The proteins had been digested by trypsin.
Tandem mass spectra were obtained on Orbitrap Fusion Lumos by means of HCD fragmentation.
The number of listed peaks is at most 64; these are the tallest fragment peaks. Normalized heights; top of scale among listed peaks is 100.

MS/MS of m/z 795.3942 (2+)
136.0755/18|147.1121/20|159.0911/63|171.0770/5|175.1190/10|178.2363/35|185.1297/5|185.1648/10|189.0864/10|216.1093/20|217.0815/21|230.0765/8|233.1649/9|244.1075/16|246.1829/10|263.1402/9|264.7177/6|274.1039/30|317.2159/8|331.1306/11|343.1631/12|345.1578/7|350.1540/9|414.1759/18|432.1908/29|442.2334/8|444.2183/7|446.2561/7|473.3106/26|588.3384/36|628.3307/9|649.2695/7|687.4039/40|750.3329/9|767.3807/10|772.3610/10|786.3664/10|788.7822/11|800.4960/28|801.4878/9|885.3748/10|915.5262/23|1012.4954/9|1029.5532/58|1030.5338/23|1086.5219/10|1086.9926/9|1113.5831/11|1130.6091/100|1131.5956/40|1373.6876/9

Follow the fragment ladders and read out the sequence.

Charge 2+ and m/z 795.3942 put the neutral mass of the precursor at 1588.774 Da.

Beginning at water plus a proton (19.018), read the y ions from the C-terminus:
y1 147.1121: +128.0943 = K
y2 246.1829: +99.0708 = V
y4 473.3106: +227.1277 = a gap that may be A + R, or L/I + N, or Q + V (this step gives no order)
y5 588.3384: +115.0278 = D
y6 687.4039: +99.0655 = V
y7 800.4960: +113.0921 = L/I
y8 915.5262: +115.0302 = D
y9 1029.5532: +114.0270 = N
y10 1130.6091: +101.0559 = T
Gap from the last y ion to MH+: 459.17 = unidentified residues

b series, N-terminal residue first, counted from a proton (1.007):
b2 217.0815: +216.0742 = a gap that may be C + L/I, or D + T, or E + S (this step gives no order)
b3 274.1039: +57.0224 = G

Between the cleavages of b 274.1039 and y 1130.6091, by the precursor mass: 186.08 = W

These singly charged ions give only part of the sequence: [gap 216.0742]GWTNDLVD[gap 227.1277]VK. Read L as L or I.

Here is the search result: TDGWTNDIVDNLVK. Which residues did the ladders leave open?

TD accounts for the 216.0742 gap (calc. 216.075).
NL accounts for the 227.1277 gap (calc. 227.127).
Calculated mass 1588.773 Da; observed 1588.774 Da.

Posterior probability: 0.99
Assignments:
147.1121	y1
159.0911	imm. W
189.0864	a2
217.0815	b2
230.0765	ND internal
244.1075	GW internal
246.1829	y2
274.1039	b3
343.1631	NDI internal
345.1578	GWT internal
442.2334	NDIV internal
473.3106	y4
588.3384	y5
687.4039	y6
800.4960	y7
885.3748	b8-H2O
915.5262	y8
1029.5532	y9
1113.5831	y10-NH3
1130.6091	y10
1373.6876	y12